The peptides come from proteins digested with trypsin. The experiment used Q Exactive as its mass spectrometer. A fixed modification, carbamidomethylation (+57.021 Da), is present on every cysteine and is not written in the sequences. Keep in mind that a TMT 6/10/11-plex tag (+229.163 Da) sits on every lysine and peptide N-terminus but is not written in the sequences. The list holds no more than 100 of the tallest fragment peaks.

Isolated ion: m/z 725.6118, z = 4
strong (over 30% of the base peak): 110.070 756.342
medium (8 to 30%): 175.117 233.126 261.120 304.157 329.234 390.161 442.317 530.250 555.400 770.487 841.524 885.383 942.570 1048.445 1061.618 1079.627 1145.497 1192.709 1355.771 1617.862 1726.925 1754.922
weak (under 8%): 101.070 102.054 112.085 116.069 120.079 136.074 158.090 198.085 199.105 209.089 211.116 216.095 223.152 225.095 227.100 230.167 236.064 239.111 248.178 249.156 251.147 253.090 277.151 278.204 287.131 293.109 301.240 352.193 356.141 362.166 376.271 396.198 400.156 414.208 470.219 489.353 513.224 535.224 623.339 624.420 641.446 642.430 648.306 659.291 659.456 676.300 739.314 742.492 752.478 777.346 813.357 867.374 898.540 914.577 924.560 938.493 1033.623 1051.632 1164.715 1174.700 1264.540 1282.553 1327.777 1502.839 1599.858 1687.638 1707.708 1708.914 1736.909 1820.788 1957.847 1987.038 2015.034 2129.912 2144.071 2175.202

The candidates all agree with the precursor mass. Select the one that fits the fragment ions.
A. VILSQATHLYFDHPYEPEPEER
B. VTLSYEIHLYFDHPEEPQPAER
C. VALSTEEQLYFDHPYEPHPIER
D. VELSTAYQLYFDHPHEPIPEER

It is A, VILSQATHLYFDHPYEPEPEER. The b and y ions that match come to 27 for A, 3 for B, 3 for C and 5 for D.

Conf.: 0.99
Assignments:
| m/z | ion |
|---|---|
| 175.117 | y1 |
| 304.157 | y2 |
| 530.250 | y4 |
| 659.291 | y5 |
| 756.342 | y6 |
| 885.383 | y7 |
| 1048.445 | y8 |
| 1145.497 | y9 |
| 1282.553 | y10 |
| 1707.708 | y13 |
| 1820.788 | y14 |
| 1957.847 | y15 |
| 2129.912 | y17 |
| 329.234 | b1 |
| 442.317 | b2 |
| 555.400 | b3 |
| 642.430 | b4 |
| 770.487 | b5 |
| 841.524 | b6 |
| 942.570 | b7 |
| 1079.627 | b8 |
| 1192.709 | b9 |
| 1355.771 | b10 |
| 1502.839 | b11 |
| 1617.862 | b12 |
| 1754.922 | b13 |
| 2015.034 | b15 |
| 2144.071 | b16 |
| 158.090 | y1-17 |
| 287.131 | y2-17 |
| 513.224 | y4-17 |
| 739.314 | y6-17 |
| 867.374 | y7-18 |
| 1264.540 | y10-18 |
| 624.420 | b4-18 |
| 752.478 | b5-18 |
| 924.560 | b7-18 |
| 1061.618 | b8-18 |
| 1174.700 | b9-18 |
| 1599.858 | b12-18 |
| 1736.909 | b13-18 |
| 301.240 | a1 |
| 742.492 | a5 |
| 914.577 | a7 |
| 1051.632 | a8 |
| 1164.715 | a9 |
| 1327.777 | a10 |
| 1726.925 | a13 |
| 1987.038 | a15 |
| 198.085 | internal-SQ-18 |
| 199.105 | internal-EP-28 |
| 209.089 | internal-EP-18 |
| 211.116 | internal-TH-28 |
| 216.095 | internal-SQ |
| 223.152 | internal-HL-28 |
| 225.095 | internal-DH-28 |
| 227.100 | internal-EP |
| 233.126 | internal-PY-28 |
| 239.111 | internal-TH |
| 249.156 | internal-LY-28 |
| 251.147 | internal-HL |
| 253.090 | internal-DH |
| 261.120 | internal-PY |
| 277.151 | internal-LY |
| 293.109 | internal-YE |
| 352.193 | internal-THL |
| 356.141 | internal-EPE |
| 390.161 | internal-PYE |
| 400.156 | internal-FDH |
| 414.208 | internal-HLY |
| 101.070 | Q immonium |
| 102.054 | E immonium |
| 110.070 | H immonium |
| 112.085 | R-17 immonium |
| 120.079 | F immonium |
| 136.074 | Y immonium |
| 230.167 | cleaved tag |